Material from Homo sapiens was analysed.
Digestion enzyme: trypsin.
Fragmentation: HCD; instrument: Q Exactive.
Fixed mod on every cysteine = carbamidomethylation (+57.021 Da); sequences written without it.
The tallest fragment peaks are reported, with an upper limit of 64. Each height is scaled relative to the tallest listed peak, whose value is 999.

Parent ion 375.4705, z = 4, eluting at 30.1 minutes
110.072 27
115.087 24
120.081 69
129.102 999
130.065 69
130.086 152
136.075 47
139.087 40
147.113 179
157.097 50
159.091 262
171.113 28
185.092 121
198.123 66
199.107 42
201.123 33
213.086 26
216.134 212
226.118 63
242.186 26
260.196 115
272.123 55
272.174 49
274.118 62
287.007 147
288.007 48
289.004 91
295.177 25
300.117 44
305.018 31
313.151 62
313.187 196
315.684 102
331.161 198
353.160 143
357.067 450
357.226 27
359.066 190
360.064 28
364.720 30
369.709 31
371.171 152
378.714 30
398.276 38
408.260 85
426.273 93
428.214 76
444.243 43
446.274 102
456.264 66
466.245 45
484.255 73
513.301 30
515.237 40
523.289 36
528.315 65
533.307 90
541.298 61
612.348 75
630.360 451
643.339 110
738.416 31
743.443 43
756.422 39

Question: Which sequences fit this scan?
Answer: ISKDPSKIPSWLK (confidence 0.99)

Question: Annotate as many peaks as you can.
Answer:
129.102	y1-H2O
630.360	y5
159.091	imm W
331.161	int SKD
313.187	int PSK
147.113	y1
130.086	y1-NH3
371.171	int PSW
353.160	int PSW-H2O
260.196	y2
315.684	y5++
446.274	y3
426.273	int PSKI
533.307	y4
428.214	int SKDP
612.348	y5-H2O
484.255	int IPSW
528.315	y9++
313.151	int SKD-H2O
541.298	b5
300.117	int DPS
444.243	b4
743.443	y6
756.422	b7
523.289	b5-H2O
201.123	b2
369.709	b7-H2O++
738.416	b7-H2O
513.301	a5
378.714	b7++
242.186	y2-H2O
295.177	int PSK-H2O

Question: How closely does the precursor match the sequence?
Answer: A theoretical m/z of 375.4712 puts the error at -1.7 ppm.

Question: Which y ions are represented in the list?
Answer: y1, y2, y3, y4, y5, y6 and y9.

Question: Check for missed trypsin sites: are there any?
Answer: 2, C-terminal to K3 and K7.

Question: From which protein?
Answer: DNA ligase 3 (LIG3, P49916), residues 750 to 762.